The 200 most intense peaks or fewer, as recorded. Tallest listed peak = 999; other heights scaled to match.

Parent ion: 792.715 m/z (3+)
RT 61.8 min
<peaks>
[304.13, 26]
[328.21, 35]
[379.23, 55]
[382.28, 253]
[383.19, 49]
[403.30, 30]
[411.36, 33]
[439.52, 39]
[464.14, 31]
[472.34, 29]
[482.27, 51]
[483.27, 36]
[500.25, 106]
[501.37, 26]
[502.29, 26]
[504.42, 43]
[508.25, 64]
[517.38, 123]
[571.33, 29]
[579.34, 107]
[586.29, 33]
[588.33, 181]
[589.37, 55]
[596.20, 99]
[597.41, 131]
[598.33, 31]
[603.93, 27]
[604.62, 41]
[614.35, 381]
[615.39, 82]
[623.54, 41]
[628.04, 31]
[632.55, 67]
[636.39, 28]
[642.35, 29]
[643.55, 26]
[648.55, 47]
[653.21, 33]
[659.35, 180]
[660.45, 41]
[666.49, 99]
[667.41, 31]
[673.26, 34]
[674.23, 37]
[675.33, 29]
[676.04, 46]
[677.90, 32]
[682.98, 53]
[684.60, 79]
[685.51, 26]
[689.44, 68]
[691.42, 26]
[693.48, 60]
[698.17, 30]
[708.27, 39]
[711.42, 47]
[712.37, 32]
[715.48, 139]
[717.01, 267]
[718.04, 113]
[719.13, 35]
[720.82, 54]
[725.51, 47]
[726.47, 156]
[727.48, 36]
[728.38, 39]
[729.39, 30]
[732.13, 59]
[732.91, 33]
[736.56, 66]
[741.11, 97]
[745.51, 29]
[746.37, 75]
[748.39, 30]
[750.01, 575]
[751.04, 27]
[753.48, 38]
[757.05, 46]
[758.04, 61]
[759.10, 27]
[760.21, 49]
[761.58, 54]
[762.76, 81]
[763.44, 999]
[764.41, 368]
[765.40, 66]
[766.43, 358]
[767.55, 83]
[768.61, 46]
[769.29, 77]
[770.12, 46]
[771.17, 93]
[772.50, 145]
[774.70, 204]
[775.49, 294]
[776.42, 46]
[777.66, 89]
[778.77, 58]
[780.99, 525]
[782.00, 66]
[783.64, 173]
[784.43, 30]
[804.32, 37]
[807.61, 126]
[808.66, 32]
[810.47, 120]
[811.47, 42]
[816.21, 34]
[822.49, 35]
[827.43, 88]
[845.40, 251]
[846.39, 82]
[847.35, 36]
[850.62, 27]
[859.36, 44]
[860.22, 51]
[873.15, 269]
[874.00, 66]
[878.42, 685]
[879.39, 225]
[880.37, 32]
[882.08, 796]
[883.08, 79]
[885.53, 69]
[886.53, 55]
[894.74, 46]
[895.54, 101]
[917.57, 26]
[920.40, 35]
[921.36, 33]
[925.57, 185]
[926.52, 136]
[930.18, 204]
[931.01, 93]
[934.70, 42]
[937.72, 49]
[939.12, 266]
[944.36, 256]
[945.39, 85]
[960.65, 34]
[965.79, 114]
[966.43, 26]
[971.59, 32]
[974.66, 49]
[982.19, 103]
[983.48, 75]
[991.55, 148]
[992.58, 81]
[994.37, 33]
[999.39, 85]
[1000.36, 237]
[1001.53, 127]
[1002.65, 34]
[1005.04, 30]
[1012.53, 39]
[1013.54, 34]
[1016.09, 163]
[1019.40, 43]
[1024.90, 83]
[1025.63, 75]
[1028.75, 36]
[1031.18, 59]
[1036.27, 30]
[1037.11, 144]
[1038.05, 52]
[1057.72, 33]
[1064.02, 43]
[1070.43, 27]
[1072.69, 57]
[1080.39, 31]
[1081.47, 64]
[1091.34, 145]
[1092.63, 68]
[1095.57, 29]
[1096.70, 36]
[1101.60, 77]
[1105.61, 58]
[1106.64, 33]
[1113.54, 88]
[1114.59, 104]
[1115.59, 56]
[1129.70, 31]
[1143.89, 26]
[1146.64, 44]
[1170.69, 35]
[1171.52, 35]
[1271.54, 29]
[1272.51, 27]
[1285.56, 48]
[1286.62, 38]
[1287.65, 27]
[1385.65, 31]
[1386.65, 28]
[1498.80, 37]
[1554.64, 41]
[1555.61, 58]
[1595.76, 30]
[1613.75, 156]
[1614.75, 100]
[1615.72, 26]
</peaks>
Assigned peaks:
379.23 → y3 +GFR
508.25 → y4 +E
579.34 → y5 +A
666.49 → y6 +S
763.44 → y7 +P
382.28 → y7 2+
878.42 → y8 +D
991.55 → y9 +L
1105.61 → y10 +N
726.47 → y14 2+
882.08 → y17 2+ +PVD
939.12 → y18 2+ +N
1024.90 → y20 2+ +TA
328.21 → b3 +VDL
500.25 → b5 +TA
614.35 → b6 +N
711.42 → b7 +P
810.47 → b8 +V
925.57 → b9 +D
1012.53 → b10 +S
1113.54 → b11 +T
1170.69 → b12 +G
1385.65 → b14 +TN
1498.80 → b15 +L
750.01 → b15 2+
1613.75 → b16 +D
807.61 → b16 2+
999.39 → b20 2+
1016.09 → y20-H2O 2+
597.41 → b6-NH3
741.11 → b15-H2O 2+
501.37 → b5 M+1
598.33 → b6-NH3 M+1
615.39 → b6 M+1
667.41 → y6 M+1
764.41 → y7 M+1
811.47 → b8 M+1
879.39 → y8 M+1
926.52 → b9 M+1
992.58 → y9 M+1
1106.64 → y10 M+1
1386.65 → b14 M+1
1614.75 → b16 M+1
Suggested sequence: VDLTANPVDSTGTNLDPSAEGFR, confident, 99%
Modified residues: none; Backbone bonds with an ion: 17 of 22; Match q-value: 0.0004; Taxon: Clostridioides difficile; Residues whose order the peaks leave open: V1-L3, T4-A5, G21-R23

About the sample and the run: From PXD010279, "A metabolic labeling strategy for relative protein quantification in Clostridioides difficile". The sample under study is from Clostridioides difficile 630. The study establishes 15N metabolic labeling for relative protein quantification in Clostridioides difficile 630Δerm. Cytosolic proteomes of cells grown in complex medium (BHI) and two minimal media (CDMM, CDCM), harvested in late exponential and early stationary phase in biological triplicates, were spiked with a 15N-labelled heavy standard and compared with label-free quantification (NSAF, LFQ). Sample conditions: strain: 630Δerm; material: cells; extract: cytosolic protein fraction; medium: brain heart infusion (BHI) complex medium; time: early stationary phase; internal standard: 15N-labelled cells grown on 15N-CDCM. Proteins were cut into peptides with trypsin. The peptide ions were fragmented by CID; the mass spectrometer was LTQ Orbitrap Velos. Fragment tolerance: 0.5 m/z.